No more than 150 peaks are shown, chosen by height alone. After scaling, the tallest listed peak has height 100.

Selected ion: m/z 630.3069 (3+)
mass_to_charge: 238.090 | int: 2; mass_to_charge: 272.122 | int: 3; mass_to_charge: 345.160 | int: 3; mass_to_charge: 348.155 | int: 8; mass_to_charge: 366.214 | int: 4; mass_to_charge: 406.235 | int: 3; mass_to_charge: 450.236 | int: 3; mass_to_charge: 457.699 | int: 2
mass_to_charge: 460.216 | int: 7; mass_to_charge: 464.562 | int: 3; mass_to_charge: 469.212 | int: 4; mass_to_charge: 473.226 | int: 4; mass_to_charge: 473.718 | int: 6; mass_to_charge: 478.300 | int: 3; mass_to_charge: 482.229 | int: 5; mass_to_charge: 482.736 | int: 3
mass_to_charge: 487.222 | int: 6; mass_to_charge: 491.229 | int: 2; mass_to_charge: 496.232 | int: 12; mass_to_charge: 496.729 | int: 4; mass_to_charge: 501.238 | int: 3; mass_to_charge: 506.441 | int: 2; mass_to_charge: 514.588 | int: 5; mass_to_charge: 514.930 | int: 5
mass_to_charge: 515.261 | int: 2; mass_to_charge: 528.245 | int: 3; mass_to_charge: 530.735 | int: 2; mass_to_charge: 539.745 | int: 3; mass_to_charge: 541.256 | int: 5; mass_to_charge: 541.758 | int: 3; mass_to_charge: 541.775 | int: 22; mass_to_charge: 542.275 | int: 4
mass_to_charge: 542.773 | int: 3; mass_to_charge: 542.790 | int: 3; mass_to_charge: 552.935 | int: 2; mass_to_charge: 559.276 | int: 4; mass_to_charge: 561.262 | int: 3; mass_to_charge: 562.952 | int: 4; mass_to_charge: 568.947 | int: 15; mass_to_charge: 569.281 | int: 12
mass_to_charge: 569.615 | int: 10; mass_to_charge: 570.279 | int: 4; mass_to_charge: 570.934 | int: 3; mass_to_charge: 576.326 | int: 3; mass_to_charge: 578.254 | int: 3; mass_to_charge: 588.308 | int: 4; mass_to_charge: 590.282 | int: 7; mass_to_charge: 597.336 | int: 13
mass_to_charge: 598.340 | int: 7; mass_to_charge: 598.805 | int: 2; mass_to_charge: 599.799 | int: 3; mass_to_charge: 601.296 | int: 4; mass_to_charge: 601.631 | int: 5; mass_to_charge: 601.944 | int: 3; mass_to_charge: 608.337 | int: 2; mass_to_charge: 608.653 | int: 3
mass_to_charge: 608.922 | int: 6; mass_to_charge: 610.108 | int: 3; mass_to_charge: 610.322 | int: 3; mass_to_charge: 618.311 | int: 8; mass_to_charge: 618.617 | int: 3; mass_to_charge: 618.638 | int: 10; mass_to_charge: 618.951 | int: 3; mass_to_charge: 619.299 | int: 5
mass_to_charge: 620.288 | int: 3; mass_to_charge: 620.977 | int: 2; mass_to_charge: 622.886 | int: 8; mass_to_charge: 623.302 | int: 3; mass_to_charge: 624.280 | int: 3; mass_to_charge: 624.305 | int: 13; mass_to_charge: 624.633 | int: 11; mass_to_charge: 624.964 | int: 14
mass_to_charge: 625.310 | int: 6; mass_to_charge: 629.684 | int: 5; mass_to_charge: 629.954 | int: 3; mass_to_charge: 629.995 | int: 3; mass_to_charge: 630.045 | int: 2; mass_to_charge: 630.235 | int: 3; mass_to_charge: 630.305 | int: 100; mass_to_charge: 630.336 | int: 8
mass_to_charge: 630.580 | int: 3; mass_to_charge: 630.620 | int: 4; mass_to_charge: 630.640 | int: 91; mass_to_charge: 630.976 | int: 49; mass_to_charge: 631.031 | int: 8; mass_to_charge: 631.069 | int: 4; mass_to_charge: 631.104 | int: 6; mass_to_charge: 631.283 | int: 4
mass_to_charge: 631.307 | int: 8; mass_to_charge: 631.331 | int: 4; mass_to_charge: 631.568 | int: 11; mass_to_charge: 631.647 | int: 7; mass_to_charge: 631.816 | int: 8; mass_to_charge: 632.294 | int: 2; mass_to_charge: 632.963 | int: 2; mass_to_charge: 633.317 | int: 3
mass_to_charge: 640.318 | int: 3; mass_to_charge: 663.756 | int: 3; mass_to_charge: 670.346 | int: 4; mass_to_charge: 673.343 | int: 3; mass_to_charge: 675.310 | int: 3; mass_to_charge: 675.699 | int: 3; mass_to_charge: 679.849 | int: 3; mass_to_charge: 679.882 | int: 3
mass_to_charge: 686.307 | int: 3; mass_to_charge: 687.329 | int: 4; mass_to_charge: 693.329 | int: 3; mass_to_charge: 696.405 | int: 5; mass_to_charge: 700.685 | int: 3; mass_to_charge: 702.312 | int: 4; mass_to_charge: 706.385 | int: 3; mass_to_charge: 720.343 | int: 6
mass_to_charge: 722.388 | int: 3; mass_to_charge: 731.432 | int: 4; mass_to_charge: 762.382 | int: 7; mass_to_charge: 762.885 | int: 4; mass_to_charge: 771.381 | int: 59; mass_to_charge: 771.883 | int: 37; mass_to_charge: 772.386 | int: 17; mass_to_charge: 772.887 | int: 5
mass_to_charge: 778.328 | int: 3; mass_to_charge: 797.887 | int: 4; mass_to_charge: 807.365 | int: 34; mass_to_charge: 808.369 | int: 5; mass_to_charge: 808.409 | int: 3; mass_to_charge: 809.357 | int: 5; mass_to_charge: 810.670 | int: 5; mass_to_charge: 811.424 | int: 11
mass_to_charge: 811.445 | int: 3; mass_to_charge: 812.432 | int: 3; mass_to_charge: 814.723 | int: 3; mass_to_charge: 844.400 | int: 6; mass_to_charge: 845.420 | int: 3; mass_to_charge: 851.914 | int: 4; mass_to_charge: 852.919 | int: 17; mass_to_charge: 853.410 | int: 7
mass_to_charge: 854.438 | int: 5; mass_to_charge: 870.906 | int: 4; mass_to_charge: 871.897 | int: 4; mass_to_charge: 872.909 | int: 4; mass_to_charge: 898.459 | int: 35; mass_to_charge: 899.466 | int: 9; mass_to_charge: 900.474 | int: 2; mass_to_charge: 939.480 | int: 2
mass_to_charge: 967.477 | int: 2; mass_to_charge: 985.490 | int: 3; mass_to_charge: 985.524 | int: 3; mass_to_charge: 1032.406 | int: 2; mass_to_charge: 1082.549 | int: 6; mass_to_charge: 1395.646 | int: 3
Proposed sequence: SPYPTFNPSSDVEALHK
Match probability: 0.99
Modified residues: none; Elemental formula: C85H125N21O28; Intensity explained: 47%; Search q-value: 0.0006; Peptide ends: one end was not made by the enzyme; Order not shown by the fragments: P4-F6, E13-H16
Explained peaks: 272.12 -> int. PSS, 348.16 -> b(3), 460.22 -> int. PTFN, 514.59 -> y(14)^3+, 528.25 -> b(5)-18, 541.78 -> y(10)^2+, 542.28 -> y(10)^2+ iso1, 542.77 -> y(10)^2+ iso2, 568.95 -> y(15)^3+, 569.28 -> y(15)^3+ iso1, 569.62 -> y(15)^3+ iso2, 590.28 -> y(11)-17^2+, 597.34 -> y(5), 598.34 -> y(5) iso1, 598.81 -> y(11)^2+, 601.30 -> y(16)^3+, 601.63 -> y(16)^3+ iso1, 624.31 -> precursor-18^3+, 630.31 -> precursor^3+, 675.31 -> b(6)-18, 693.33 -> b(6), 696.41 -> y(6), 762.38 -> y(14)-18^2+, 762.89 -> y(14)-18^2+ iso1, 771.38 -> y(14)^2+, 771.88 -> y(14)^2+ iso1, 772.39 -> y(14)^2+ iso2, 772.89 -> y(14)^2+ iso3, 807.37 -> b(7), 808.37 -> b(7) iso1, 811.42 -> y(7), 812.43 -> y(7) iso1, 844.40 -> y(15)-17^2+, 852.92 -> y(15)^2+, 871.90 -> b(16)^2+, 898.46 -> y(8), 899.47 -> y(8) iso1, 900.47 -> y(8) iso2, 967.48 -> y(9)-18, 985.49 -> y(9), 1082.55 -> y(10)

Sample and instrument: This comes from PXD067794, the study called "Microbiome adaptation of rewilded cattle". The sample analysed here came from Bos taurus. Sample details: material: feces; setting: rewilded free-ranging herd, forest and coastal foraging; extract: microbial cell protein, in-gel tryptic digest. The proteins had been digested by trypsin. Spectra from timsTOF Pro.